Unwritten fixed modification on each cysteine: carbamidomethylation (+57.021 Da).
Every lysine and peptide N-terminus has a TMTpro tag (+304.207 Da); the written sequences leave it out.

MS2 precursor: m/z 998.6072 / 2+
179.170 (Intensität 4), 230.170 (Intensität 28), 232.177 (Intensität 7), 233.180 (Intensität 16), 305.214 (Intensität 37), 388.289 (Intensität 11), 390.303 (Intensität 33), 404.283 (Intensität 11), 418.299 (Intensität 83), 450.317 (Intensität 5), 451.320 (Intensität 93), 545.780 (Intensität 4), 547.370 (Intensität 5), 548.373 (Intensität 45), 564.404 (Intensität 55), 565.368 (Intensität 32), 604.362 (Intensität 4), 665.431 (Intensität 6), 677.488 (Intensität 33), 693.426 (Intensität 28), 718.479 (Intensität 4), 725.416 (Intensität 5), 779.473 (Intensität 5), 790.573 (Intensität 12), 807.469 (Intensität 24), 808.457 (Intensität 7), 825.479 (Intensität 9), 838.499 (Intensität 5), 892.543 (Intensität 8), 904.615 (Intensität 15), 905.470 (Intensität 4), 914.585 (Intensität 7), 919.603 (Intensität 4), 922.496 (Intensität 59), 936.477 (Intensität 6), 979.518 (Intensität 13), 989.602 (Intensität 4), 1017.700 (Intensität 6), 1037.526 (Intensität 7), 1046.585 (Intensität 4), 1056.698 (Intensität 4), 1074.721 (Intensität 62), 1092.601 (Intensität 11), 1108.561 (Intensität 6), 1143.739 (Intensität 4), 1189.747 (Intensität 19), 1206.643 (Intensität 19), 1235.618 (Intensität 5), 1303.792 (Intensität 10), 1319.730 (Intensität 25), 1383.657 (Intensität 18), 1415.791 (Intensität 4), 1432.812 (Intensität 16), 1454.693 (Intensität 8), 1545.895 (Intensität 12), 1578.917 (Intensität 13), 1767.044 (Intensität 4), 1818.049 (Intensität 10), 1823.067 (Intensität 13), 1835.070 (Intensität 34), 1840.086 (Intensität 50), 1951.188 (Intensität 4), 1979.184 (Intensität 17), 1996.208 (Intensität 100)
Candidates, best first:
  IFQNN(+0.98)GLNLLLK	99%
PTMs: deamidation on N5 | Molecular formula: C80[13C]14H156N18[15N]4O24 | Theoretical neutral mass: 1995.2014 Da | Matched intensity: 68% | From protein: Protein unc-45 homolog B (UNC45B, A0A9F2WF69) | Residues: 173-184 | Protein's organism: Python bivittatus
Annotation:
179.170 (Intensität 4) [?], 230.170 (Intensität 28) [?], 232.177 (Intensität 7) [?], 233.180 (Intensität 16) [?], 305.214 (Intensität 37) [whole tag], 388.289 (Intensität 11) [?], 390.303 (Intensität 33) [a1], 404.283 (Intensität 11) [?], 418.299 (Intensität 83) [b1], 450.317 (Intensität 5) [?], 451.320 (Intensität 93) [y1], 545.780 (Intensität 4) [?], 547.370 (Intensität 5) [?], 548.373 (Intensität 45) [?], 564.404 (Intensität 55) [y2], 565.368 (Intensität 32) [b2], 604.362 (Intensität 4) [?], 665.431 (Intensität 6) [a3], 677.488 (Intensität 33) [y3], 693.426 (Intensität 28) [b3], 718.479 (Intensität 4) [?], 725.416 (Intensität 5) [?], 779.473 (Intensität 5) [a4], 790.573 (Intensität 12) [y4], 807.469 (Intensität 24) [b4], 808.457 (Intensität 7) [?], 825.479 (Intensität 9) [?], 838.499 (Intensität 5) [?], 892.543 (Intensität 8) [?], 904.615 (Intensität 15) [y5], 905.470 (Intensität 4) [b5-NH3], 914.585 (Intensität 7) [?], 919.603 (Intensität 4) [?], 922.496 (Intensität 59) [b5], 936.477 (Intensität 6) [?], 979.518 (Intensität 13) [b6], 989.602 (Intensität 4) [precursor-H2O++], 1017.700 (Intensität 6) [y6], 1037.526 (Intensität 7) [?], 1046.585 (Intensität 4) [?], 1056.698 (Intensität 4) [?], 1074.721 (Intensität 62) [y7], 1092.601 (Intensität 11) [b7], 1108.561 (Intensität 6) [?], 1143.739 (Intensität 4) [?], 1189.747 (Intensität 19) [y8], 1206.643 (Intensität 19) [b8], 1235.618 (Intensität 5) [?], 1303.792 (Intensität 10) [y9], 1319.730 (Intensität 25) [b9], 1383.657 (Intensität 18) [?], 1415.791 (Intensität 4) [b10-NH3], 1432.812 (Intensität 16) [b10], 1454.693 (Intensität 8) [?], 1545.895 (Intensität 12) [b11], 1578.917 (Intensität 13) [y11], 1767.044 (Intensität 4) [?], 1818.049 (Intensität 10) [?], 1823.067 (Intensität 13) [?], 1835.070 (Intensität 34) [?], 1840.086 (Intensität 50) [?], 1951.188 (Intensität 4) [?], 1979.184 (Intensität 17) [?], 1996.208 (Intensität 100) [precursor]

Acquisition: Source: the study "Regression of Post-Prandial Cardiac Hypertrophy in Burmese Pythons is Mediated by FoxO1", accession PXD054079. Species of origin: Python bivittatus. For digestion, trypsin was used. Data acquired on Q Exactive HF-X. These are deconvoluted peaks, so an ion of higher charge, the precursor included, can appear at its 1+ m/z.